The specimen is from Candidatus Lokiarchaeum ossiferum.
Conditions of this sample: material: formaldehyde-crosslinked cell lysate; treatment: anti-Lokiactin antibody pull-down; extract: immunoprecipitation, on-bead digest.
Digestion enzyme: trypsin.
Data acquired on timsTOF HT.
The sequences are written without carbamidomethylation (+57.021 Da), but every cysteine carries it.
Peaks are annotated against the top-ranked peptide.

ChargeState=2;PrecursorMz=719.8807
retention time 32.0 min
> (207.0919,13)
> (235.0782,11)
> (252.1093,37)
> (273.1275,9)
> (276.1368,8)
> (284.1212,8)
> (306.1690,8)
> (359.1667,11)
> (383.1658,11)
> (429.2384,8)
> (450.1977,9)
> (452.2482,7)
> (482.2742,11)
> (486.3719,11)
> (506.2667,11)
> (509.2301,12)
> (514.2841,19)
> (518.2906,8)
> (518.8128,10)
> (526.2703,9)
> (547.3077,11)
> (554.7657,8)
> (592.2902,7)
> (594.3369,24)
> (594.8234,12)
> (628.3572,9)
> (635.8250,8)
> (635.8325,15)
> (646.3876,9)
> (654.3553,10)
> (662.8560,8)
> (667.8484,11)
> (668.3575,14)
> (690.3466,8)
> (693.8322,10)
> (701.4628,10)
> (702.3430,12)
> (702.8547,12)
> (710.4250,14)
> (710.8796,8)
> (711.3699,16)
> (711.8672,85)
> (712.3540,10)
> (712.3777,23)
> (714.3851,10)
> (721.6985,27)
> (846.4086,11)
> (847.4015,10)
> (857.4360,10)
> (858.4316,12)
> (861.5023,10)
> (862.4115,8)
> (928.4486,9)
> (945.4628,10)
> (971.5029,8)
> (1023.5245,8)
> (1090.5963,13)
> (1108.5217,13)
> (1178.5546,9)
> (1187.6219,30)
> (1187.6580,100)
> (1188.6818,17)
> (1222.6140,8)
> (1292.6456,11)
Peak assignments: y6 (646.3876), y10 (1090.5963), y11 (1187.6580), y11++ (594.3369), y12++ (662.8560), b2 (252.1093), b10 (1108.5217), b10++ (554.7657), b12 (1292.6456), y6-H2O (628.3572), y12-NH3++ (654.3553), b2-NH3 (235.0782), b8-H2O (862.4115), p-H2O++ (710.8796), p-NH3++ (711.3699)
Peptide: NHPETTISVEIAK - 99%
Mods: none; Matched intensity: 31%; Cleavages seen: 6 of 12; Taxon: Candidatus Lokiarchaeum